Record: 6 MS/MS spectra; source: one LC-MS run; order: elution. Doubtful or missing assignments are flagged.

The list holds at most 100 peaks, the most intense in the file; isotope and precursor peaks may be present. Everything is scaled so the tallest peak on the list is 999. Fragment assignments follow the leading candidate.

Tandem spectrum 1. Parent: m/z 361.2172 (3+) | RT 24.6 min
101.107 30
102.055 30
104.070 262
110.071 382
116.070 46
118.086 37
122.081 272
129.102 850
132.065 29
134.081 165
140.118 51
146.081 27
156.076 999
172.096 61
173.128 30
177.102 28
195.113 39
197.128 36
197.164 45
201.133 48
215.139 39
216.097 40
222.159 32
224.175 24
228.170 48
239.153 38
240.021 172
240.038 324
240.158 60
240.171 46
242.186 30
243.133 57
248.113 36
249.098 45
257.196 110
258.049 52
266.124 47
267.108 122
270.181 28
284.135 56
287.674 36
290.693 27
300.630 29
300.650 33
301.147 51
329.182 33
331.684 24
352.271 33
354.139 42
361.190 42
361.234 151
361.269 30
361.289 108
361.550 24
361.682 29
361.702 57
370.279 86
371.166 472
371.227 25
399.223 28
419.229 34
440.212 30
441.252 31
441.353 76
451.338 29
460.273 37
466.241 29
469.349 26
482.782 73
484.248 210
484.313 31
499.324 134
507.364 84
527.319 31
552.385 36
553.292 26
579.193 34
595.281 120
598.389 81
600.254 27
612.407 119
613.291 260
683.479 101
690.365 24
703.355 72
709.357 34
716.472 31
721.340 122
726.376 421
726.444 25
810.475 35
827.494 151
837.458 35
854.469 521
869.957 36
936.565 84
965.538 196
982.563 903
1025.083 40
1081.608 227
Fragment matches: immonium K (101.107); immonium E (102.055); immonium H (110.071); y1 (156.076); IE-28 internal (215.139); SQ internal (216.097); b2 (228.170); KI internal (242.186); IE internal (243.133); KK internal (257.196); y2-18 (266.124); y2-17 (267.108); y2 (284.135); b5-18(2+) (290.693); ISQ internal (329.182); y3-17 (354.139); KKI internal (370.279); y3 (371.166); KIE internal (371.227); y7-17(2+) (419.229); a4 (441.353); b4-18 (451.338); y4-18 (466.241); b4 (469.349); y8-18(2+) (482.782); y4 (484.248); KIEI internal (484.313); KKIE internal (499.324); y5-18 (595.281); b5 (598.389); y5 (613.291); y6 (726.376); y7 (854.469); y8-17 (965.538); y8 (982.563)
Peptide: VKKIEISQH, probability 0.99
Order not fixed by the main ion series: none

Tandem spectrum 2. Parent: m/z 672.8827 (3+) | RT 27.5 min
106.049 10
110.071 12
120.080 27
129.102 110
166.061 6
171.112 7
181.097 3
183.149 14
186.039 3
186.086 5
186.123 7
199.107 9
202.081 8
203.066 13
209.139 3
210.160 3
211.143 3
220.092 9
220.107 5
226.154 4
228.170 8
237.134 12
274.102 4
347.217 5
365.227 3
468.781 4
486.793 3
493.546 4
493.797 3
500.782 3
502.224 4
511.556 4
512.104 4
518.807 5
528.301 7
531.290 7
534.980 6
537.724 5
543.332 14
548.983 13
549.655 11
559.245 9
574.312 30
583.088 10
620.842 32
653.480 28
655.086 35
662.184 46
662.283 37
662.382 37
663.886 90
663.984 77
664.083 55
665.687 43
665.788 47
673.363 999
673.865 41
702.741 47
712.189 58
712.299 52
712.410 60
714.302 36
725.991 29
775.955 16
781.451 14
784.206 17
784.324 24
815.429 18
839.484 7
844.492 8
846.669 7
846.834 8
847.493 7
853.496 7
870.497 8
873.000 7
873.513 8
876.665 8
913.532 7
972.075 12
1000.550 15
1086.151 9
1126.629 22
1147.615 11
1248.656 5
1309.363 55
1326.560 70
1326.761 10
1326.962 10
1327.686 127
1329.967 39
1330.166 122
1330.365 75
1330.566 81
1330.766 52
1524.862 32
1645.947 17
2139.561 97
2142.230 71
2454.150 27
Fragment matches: no assignments
Peptide: unknown

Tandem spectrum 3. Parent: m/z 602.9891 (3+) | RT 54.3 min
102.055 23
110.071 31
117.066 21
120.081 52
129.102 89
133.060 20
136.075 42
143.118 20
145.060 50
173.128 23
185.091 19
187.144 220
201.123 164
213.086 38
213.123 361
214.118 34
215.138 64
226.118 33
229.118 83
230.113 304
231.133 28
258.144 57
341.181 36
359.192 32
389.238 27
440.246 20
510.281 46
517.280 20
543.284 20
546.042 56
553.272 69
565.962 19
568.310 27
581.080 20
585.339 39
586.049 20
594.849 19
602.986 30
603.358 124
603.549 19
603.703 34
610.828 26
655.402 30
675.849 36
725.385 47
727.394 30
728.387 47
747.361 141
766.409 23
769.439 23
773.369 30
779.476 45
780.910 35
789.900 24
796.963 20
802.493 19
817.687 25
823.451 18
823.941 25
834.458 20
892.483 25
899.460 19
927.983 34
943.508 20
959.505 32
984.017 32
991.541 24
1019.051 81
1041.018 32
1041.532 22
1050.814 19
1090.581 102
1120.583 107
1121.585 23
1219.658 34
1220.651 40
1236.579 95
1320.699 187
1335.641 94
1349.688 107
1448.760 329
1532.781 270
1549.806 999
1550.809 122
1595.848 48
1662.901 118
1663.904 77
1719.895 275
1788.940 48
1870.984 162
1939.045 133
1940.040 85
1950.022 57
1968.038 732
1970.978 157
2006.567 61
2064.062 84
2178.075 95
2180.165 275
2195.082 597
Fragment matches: immonium E (102.055); a2 (117.066); immonium F (120.081); y1 (133.060); b2 (145.060); y2-17 (213.086); y2 (230.113); b3 (258.144); b4-18 (341.181); b4 (359.192); b5-18 (440.246); parent(3+) (602.986); y10(2+) (610.828); y13-18(2+) (766.409); b14-17(2+) (780.910); y10 (1220.651); y11 (1349.688); y12 (1448.760); y13-17 (1532.781); y13 (1549.806); y13 iso1 (1550.809); y14 (1662.901); y14 iso1 (1663.904)
Peptide: SGLTVEQFRKINGFPN, probability 0.98
Order not fixed by the main ion series: S1-G2, Q7-F14

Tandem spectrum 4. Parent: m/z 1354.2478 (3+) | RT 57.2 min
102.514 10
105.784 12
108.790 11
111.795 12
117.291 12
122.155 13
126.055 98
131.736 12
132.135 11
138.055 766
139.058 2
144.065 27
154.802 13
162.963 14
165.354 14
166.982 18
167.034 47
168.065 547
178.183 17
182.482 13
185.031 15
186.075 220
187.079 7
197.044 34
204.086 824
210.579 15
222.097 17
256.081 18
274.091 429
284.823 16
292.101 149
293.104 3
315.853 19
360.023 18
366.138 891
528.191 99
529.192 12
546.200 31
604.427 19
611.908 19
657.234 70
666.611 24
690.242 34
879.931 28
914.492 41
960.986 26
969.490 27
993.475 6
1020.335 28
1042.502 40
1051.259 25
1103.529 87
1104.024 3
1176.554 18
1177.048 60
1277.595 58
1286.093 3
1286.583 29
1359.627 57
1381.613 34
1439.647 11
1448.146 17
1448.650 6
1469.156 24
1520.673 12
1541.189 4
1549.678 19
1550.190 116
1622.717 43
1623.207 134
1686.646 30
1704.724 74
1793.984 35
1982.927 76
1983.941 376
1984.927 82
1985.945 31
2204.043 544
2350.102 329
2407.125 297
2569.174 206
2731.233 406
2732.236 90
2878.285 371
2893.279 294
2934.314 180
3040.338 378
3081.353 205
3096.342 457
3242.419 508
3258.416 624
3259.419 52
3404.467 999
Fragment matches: no assignments
Peptide: unknown

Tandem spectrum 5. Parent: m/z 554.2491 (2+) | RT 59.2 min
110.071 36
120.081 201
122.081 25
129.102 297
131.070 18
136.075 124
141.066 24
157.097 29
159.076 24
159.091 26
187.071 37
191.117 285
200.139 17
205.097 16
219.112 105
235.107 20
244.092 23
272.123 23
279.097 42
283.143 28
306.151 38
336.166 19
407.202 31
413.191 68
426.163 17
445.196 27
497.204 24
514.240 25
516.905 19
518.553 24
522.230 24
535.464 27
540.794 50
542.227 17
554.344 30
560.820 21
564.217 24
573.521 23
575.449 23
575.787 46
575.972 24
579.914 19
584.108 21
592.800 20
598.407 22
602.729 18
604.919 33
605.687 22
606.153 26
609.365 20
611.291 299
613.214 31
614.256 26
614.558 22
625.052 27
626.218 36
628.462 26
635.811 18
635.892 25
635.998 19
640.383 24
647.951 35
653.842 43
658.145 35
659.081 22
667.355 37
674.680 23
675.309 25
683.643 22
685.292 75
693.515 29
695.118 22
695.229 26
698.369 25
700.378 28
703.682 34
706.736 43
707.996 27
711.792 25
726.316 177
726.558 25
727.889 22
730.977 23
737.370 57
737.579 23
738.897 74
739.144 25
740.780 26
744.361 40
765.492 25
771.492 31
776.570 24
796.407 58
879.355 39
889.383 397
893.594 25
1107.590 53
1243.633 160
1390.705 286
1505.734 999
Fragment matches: immonium H (110.071); immonium F (120.081); immonium Y (136.075); immonium W (159.091); a2 (191.117); y1 (205.097); b2 (219.112); y5(2+) (306.151); PTH internal (336.166); PTHA internal (407.202); y3 (413.191); FYD internal (426.163); y7(2+) (445.196); b4 (497.204); y4 (514.240); y5 (611.291); y6 (726.316); y7 (889.383)
Peptide: AFYDPTHAW, probability 0.95
From protein: Mitotic checkpoint protein BUB3 (BUB3, Q1JQB2) | Order not fixed by the main ion series: A1-F2, H7-A8

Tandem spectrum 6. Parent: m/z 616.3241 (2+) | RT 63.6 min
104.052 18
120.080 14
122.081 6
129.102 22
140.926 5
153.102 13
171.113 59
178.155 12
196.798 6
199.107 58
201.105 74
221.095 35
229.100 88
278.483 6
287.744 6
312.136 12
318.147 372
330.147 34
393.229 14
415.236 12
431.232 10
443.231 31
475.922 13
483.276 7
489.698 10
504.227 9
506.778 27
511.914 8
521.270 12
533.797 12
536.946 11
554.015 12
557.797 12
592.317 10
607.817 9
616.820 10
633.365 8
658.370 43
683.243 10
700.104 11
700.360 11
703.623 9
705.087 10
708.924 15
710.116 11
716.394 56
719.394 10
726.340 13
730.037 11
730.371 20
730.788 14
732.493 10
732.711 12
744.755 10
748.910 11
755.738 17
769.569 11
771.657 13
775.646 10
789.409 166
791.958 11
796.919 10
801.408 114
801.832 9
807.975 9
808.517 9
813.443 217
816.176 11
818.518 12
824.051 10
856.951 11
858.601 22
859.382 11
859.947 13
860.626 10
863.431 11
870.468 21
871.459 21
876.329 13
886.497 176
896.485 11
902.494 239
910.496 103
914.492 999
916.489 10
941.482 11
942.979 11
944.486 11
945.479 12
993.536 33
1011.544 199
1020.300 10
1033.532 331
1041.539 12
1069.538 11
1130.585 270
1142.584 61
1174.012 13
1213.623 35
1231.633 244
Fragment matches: immonium M (104.052); a2 (171.113); b2 (199.107); PM-28 internal (201.105); y2 (221.095); PM internal (229.100); b3-18 (312.136); y3 (318.147); b3 (330.147); a4 (415.236); y4 (431.232); b4 (443.231); y6 (658.370); PMLMRA internal (700.360); b6 (730.371); y7 (789.409); b7 (801.408); a8 (886.497); b8-18 (896.485); y8 (902.494); b8 (914.492); b9-18 (993.536); b9 (1011.544); y9 (1033.532); y10 (1130.585); b10 (1142.584); parent (1231.633)
Peptide: TPMLMRALPMA, probability 0.99
Order not fixed by the main ion series: none

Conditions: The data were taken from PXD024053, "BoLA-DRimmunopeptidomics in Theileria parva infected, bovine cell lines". The analysed material came from Bos taurus. No protease was used to prepare these peptides.